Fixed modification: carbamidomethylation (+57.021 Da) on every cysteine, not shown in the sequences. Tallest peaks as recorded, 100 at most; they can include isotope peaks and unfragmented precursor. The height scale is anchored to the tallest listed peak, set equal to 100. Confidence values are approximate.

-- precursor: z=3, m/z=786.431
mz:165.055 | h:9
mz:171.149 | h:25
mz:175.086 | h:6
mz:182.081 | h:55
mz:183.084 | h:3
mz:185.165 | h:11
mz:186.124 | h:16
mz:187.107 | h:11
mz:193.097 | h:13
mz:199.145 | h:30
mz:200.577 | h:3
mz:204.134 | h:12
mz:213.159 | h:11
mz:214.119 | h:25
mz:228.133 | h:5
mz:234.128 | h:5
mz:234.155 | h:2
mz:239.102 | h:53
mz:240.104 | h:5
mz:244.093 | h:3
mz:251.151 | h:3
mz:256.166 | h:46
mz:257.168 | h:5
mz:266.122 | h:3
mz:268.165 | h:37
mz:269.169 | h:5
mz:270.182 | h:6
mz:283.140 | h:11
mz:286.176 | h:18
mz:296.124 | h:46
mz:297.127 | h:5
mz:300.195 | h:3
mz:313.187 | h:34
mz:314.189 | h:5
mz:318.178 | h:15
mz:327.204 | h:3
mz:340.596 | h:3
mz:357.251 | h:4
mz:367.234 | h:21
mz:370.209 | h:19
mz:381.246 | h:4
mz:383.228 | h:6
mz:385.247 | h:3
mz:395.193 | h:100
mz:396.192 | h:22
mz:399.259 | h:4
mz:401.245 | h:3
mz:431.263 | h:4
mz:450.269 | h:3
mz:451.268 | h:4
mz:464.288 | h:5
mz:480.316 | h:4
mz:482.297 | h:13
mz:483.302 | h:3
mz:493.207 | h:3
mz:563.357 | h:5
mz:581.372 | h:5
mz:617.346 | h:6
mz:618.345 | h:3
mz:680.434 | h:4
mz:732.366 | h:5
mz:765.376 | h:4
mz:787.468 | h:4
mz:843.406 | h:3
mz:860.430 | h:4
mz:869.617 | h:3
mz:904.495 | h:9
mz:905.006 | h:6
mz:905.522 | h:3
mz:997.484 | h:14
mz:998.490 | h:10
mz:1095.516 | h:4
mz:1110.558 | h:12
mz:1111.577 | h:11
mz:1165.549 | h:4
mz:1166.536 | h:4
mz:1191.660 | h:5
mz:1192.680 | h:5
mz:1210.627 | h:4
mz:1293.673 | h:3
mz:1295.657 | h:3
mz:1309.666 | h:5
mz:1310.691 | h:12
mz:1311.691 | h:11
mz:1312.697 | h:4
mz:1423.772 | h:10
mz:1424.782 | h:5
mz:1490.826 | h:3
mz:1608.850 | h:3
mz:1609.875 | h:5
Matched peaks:
204.134	y(2)
318.178	y(3)
431.263	y(4)
617.346	y(5)
732.366	y(6)
860.430	y(7)
997.484	y(8)
1110.558	y(9)
1310.691	y(11)
1423.772	y(12)
1609.875	y(14)
904.495	y(16)^2
186.124	y(2)-H2O
187.107	y(2)-NH3
843.406	y(7)-NH3
1293.673	y(11)-NH3
1608.850	b(14)-NH3
618.345	y(5)+i
998.490	y(8)+i
1311.691	y(11)+i
1312.697	y(11)+2i
1424.782	y(12)+i
Interpretation: (ac)-STYRVVSVLTVLHQDWLNGK
Conf.: 0.90
Mods: acetylation on the N-terminus
Molecular formula: C107H169N29O31
Calculated monoisotopic mass: 2356.2539 Da
Intensity explained: 18%
Cleavages seen: 12 of 19

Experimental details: Taxonomy: Homo sapiens. The sample: material: lung tissue; clinical group: lung squamous cell carcinoma tumor; method: label-free LC-MS/MS, Q Exactive, basic reversed-phase fractionation; fraction: bRPLC fraction 03. Frag. method: HCD.